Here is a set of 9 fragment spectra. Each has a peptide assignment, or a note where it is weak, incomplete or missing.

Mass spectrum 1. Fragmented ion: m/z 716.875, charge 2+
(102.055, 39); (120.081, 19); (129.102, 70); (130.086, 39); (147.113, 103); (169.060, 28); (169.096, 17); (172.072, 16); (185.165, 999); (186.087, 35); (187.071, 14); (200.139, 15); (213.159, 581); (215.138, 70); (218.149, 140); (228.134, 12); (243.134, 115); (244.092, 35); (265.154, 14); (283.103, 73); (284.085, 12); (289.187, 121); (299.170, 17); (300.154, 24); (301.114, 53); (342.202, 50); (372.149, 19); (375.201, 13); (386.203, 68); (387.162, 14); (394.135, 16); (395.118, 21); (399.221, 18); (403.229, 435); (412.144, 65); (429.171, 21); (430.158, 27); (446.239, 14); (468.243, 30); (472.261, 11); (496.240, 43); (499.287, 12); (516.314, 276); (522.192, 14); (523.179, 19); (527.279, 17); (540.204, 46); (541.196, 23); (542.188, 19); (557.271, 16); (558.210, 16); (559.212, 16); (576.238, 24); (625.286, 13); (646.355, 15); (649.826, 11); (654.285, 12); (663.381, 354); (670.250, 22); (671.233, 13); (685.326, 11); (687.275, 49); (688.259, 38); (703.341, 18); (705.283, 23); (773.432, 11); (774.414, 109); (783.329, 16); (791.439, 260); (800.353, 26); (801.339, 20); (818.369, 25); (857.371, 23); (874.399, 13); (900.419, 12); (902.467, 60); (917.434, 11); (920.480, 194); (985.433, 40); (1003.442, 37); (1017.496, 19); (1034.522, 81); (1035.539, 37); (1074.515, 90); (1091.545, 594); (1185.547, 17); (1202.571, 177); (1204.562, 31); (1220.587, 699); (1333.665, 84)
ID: TQPVTDFQALQGK
Reliability: 0.60
Other possibilities: TQPVTFDQALQGK (confidence 0.10)
Two adjacent residues could be the other way round.
Identified fragments (top candidate):
  120.081 F immonium
  129.102 y1-H2O
  130.086 y1-NH3
  147.113 y1
  299.170 a3
  499.287 y5-NH3
  516.314 y5
  527.279 b5
  625.286 b6-NH3
  774.414 y7-NH3
  791.439 y7
  900.419 b8-NH3
  917.434 b8

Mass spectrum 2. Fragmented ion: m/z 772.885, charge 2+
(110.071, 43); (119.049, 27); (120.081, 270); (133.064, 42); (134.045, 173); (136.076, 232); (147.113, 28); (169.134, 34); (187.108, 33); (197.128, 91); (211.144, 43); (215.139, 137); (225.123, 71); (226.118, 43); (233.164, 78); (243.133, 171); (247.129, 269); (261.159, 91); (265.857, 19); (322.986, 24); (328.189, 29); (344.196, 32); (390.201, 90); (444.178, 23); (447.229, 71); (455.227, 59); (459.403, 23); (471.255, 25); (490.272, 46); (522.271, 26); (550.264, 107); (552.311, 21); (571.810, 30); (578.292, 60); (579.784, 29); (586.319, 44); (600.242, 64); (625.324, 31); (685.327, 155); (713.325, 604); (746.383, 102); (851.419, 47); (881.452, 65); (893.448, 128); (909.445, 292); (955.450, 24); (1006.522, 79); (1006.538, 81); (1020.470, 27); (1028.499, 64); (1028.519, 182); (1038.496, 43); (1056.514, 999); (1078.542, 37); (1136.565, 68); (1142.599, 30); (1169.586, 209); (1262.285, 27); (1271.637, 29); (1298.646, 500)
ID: YPSDHLPVFIEID
Reliability: 0.99
Other possibilities: -
Mods: none
Chemical formula: C73H105N15O22
Identified fragments:
  110.071 H immonium
  120.081 F immonium
  134.045 y1
  136.076 Y immonium
  169.134 internal-PV-CO
  197.128 internal-PV
  211.144 internal-LP
  215.139 internal-IE-CO
  225.123 internal-IE-H2O
  233.164 internal-FI-CO
  243.133 internal-IE
  247.129 y2
  261.159 internal-FI
  344.196 internal-PVF
  390.201 internal-FIE
  455.227 b8 2+
  550.264 internal-PSDHL
  586.319 internal-PVFIE
  600.242 b5
  685.327 a6
  713.325 b6
  881.452 a8
  909.445 b8
  1028.519 a9
  1038.496 b9-H2O
  1056.514 b9
  1298.646 b11

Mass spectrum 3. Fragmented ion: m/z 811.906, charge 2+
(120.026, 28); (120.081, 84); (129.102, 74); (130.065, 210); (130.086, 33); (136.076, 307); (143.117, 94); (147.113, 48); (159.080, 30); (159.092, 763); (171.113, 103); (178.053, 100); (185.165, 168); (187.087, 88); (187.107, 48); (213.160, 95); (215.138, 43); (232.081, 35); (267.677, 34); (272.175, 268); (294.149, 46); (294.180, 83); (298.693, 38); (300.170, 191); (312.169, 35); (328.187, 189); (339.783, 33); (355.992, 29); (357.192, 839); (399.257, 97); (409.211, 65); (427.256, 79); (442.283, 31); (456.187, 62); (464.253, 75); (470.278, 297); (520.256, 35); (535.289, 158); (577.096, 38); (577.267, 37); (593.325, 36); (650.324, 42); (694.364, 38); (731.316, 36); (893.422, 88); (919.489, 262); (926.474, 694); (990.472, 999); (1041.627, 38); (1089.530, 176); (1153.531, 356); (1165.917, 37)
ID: AVWIYPGWDAGIM(+15.99)K
Reliability: 0.99
Other possibilities: -
Mods: oxidation on M13
Chemical formula: C78H111N17O19S
Identified fragments:
  129.102 y1-H2O
  130.086 y1-NH3
  136.076 Y immonium
  143.117 a2
  147.113 y1
  159.092 W immonium
  171.113 b2
  272.175 internal-WI-CO
  294.149 y2
  300.170 internal-WI
  357.192 b3
  442.283 a4
  456.187 internal-PGWD
  464.253 y4
  470.278 b4
  535.289 y5
  577.267 y10 2+
  650.324 y6
  893.422 y8
  926.474 y9-CH4SO
  990.472 y9
  1089.530 y10-CH4SO
  1153.531 y10

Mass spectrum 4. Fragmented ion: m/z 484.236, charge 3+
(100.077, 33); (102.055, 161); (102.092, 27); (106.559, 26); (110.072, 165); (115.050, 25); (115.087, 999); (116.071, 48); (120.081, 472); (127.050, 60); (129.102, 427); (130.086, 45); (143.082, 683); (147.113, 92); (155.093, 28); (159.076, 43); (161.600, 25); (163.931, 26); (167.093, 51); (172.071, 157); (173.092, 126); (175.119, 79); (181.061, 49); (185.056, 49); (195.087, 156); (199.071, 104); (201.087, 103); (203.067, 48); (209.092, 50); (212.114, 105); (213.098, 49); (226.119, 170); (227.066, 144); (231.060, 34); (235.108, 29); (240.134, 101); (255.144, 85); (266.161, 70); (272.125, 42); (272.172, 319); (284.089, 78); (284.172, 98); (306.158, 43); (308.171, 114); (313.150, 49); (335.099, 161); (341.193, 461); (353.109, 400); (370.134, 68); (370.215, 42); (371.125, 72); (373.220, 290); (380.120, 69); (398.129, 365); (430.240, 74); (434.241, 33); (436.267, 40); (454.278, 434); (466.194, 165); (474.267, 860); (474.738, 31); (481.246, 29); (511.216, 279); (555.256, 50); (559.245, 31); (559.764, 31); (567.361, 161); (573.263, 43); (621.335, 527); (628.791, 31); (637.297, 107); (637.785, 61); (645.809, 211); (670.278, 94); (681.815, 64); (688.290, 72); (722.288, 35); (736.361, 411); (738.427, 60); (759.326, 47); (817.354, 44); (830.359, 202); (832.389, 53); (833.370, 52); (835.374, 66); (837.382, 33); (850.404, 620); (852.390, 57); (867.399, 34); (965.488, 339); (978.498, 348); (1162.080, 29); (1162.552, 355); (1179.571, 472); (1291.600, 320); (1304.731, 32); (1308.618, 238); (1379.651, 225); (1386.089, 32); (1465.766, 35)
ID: AAESNKNDFTTPR
Reliability: 0.99
Other possibilities: -
Mods: none
Chemical formula: C60H95N19O23
Identified fragments:
  102.055 E immonium
  115.087 a2
  120.081 F immonium
  143.082 b2
  173.092 internal-AE-CO
  175.119 y1
  201.087 internal-AE
  255.144 y2-NH3
  272.125 b3
  272.172 y2
  373.220 y3
  474.267 y4
  621.335 y5
  645.809 y11-H2O 2+
  681.815 y12-NH3 2+
  736.361 y6
  830.359 b8
  832.389 y7-H2O
  833.370 y7-NH3
  850.404 y7
  978.498 y8
  1162.552 y10-NH3
  1179.571 y10
  1291.600 y11-NH3
  1308.618 y11
  1379.651 y12

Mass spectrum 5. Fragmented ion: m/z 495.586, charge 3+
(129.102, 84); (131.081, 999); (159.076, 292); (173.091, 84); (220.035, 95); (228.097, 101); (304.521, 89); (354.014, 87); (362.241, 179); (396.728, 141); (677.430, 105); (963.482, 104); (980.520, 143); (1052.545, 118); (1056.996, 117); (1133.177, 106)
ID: SASSTASTDTTLSKK
Reliability: 0.90
Other possibilities: -
Mods: none
Chemical formula: C59H105N17O27
Identified fragments:
  129.102 y1-H2O
  131.081 a2
  159.076 b2
  173.091 internal-TA
  228.097 b3-H2O
  362.241 y3
  396.728 y7 2+
  677.430 y6
  963.482 y9-NH3
  980.520 y9

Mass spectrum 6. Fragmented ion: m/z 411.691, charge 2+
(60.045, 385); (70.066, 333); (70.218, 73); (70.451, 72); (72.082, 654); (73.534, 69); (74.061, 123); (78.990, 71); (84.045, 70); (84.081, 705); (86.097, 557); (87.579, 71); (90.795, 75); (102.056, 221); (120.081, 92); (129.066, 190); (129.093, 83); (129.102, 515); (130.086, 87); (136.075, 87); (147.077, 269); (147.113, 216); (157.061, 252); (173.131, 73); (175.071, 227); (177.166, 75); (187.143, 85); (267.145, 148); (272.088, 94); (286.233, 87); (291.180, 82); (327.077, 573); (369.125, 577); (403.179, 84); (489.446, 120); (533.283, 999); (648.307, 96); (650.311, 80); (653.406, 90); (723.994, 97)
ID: SSDPNFR
Reliability: 0.70
Other possibilities: -
Identified fragments:
  60.045 a1
  70.066 P immonium
  120.081 F immonium
  147.077 a2
  157.061 b2-H2O
  175.071 b2
  267.145 y4 2+
  272.088 b3-H2O
  403.179 precursor-NH3 2+
  533.283 y4
  648.307 y5

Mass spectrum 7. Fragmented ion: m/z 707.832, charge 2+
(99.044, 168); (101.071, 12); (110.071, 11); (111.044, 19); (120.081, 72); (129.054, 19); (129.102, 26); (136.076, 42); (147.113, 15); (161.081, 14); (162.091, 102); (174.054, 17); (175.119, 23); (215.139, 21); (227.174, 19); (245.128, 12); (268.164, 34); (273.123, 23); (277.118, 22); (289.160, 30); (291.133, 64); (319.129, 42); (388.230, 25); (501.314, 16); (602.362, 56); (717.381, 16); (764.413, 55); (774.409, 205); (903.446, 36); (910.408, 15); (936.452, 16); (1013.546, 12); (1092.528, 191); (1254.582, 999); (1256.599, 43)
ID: KESEMMRFSNR
Reliability: 0.60
Other possibilities: -
Identified fragments:
  120.081 F immonium
  175.119 y1
  289.160 y2

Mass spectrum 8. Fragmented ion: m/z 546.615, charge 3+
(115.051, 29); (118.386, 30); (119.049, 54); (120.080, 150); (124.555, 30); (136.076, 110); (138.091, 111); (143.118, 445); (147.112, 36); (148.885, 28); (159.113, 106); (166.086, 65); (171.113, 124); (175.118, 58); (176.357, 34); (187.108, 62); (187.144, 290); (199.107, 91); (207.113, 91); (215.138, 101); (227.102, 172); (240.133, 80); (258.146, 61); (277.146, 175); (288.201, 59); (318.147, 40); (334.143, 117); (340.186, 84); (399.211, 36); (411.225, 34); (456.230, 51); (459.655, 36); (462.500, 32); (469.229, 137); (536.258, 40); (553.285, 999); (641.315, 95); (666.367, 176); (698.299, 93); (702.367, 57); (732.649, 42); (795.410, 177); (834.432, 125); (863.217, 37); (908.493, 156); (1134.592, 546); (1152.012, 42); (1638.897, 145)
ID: GISVM(+15.99)PEIEIPGHSR
Reliability: 0.99
Other possibilities: -
Mods: oxidation on M5
Chemical formula: C70H116N20O23S
Identified fragments:
  143.118 a2
  159.113 internal-SV-CO
  171.113 b2
  175.118 y1
  187.108 internal-SV
  199.107 internal-PE-CO
  227.102 internal-PE
  240.133 b3-H2O
  258.146 b3
  277.146 y5 2+
  334.143 internal-SVM(+15.99)
  340.186 internal-PEI
  399.211 y3
  456.230 y4
  469.229 internal-PEIE
  536.258 y5-NH3
  553.285 y5
  641.315 y11 2+
  666.367 y6
  795.410 y7
  908.493 y8
  1134.592 y10

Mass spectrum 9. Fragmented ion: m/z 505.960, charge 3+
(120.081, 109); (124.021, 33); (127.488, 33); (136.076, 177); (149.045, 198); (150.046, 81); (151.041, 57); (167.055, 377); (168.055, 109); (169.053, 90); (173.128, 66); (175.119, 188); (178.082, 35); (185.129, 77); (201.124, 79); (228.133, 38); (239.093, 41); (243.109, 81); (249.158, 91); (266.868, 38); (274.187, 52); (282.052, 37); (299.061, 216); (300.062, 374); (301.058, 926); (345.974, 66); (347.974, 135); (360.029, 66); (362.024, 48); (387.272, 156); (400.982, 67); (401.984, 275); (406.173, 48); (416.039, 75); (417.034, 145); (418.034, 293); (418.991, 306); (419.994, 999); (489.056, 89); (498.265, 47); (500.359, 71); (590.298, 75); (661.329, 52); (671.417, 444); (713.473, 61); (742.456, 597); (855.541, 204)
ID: IYGGQAAIAGNIIVR
Reliability: 0.99
Other possibilities: -
Mods: none
Chemical formula: C68H114N20O19
Identified fragments:
  136.076 Y immonium
  175.119 y1
  243.109 internal-GGQ
  249.158 a2
  274.187 y2
  387.272 y3
  406.173 internal-YGGQ
  500.359 y4
  590.298 b6
  661.329 b7
  671.417 y6
  742.456 y7
  855.541 y8

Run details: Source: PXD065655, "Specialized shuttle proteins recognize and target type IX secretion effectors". Sample: Flavobacterium johnsoniae. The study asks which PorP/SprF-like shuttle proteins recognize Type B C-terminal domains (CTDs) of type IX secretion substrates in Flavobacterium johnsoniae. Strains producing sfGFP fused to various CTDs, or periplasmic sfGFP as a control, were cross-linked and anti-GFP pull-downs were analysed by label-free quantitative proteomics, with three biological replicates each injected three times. Proteins were cut into peptides with trypsin. What were the spectra measured on? Q Exactive Plus. Note that fragments of known charge are reported as if singly charged.